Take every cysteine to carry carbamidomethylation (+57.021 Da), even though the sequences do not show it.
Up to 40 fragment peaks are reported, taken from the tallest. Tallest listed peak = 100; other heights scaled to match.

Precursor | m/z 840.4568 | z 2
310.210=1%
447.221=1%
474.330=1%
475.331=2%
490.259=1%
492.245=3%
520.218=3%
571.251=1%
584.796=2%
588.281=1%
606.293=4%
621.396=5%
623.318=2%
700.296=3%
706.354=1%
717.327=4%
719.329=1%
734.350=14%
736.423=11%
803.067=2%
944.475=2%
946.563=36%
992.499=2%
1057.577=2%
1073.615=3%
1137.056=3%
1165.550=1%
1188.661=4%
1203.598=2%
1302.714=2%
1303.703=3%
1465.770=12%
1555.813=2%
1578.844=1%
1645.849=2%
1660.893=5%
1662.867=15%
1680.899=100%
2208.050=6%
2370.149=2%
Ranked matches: {"TLYNNQPIDFLK(hib)K": "probable"}
Mass error: +3.6 ppm; Explained intensity: 39%; From protein: Bleomycin hydrolase (Blmh, Q8R016); Taxon: Mus musculus; Observed mass: 1678.899 Da; Order taken from the database: P7-I8, L11-K13
Interpreted peaks: {"474.330": "y3", "492.245": "b4", "520.218": "internal-YNNQ", "588.281": "b5-H2O", "606.293": "b5", "621.396": "y4", "706.354": "a6", "717.327": "b6-NH3", "734.350": "b6", "736.423": "y5", "944.475": "b8", "946.563": "y7", "1188.661": "y9", "1302.714": "y10", "1465.770": "y11", "1578.844": "y12"}

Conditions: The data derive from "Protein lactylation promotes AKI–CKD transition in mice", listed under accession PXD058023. This sample is of Mus musculus origin. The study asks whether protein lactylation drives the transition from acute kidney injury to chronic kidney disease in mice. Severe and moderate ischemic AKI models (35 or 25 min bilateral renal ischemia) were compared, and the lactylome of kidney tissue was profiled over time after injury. The sample: material: kidney. Cleaved with trypsin. Spectrometer: timsTOF Pro. Fragments with a clear isotope pattern were recalculated as singly charged ions.